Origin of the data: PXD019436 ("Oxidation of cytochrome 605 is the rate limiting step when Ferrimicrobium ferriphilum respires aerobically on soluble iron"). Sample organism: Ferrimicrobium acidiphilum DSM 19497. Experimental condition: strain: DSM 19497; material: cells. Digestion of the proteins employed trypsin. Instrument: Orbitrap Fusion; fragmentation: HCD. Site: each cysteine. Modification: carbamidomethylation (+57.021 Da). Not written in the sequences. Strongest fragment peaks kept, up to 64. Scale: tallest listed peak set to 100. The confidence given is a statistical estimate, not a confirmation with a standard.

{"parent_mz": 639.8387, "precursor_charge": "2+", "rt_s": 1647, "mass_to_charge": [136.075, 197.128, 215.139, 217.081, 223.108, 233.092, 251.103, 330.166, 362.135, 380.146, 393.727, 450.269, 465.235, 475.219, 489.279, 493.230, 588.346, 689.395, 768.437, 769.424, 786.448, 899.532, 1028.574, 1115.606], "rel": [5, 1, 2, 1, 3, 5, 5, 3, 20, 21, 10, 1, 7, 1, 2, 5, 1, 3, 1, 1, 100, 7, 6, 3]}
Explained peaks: 489.279 -> y4, 588.346 -> y5 +V, 689.395 -> y6 +T, 786.448 -> y7 +P, 393.727 -> y7²⁺, 899.532 -> y8 +I, 450.269 -> y8²⁺, 1028.574 -> y9 +E, 1115.606 -> y10 +S, 251.103 -> b2 +YS, 380.146 -> b3 +E, 493.230 -> b4 +I, 768.437 -> y7-H2O, 769.424 -> y7-NH3, 233.092 -> b2-H2O, 362.135 -> b3-H2O, 475.219 -> b4-H2O, 223.108 -> a2, 465.235 -> a4, 217.081 -> int(SE), 330.166 -> int(SEI), 136.075 -> imm(Y)
Interpretation: YSEIPTVQSVR (confidence 0.99)
Modified residues: none; Molecular formula: C56H91N15O19; Monoisotopic mass: 1277.6616 Da; Matched intensity: 99%; Bonds covered: 7 of 10; Protein match: Putative ABC transporter-binding protein (FEAC_27220, A0A0D8FQH5); Protein's organism: Ferrimicrobium acidiphilum; Observed mass: 1277.663 Da; Order not shown by the fragments: Q8-R11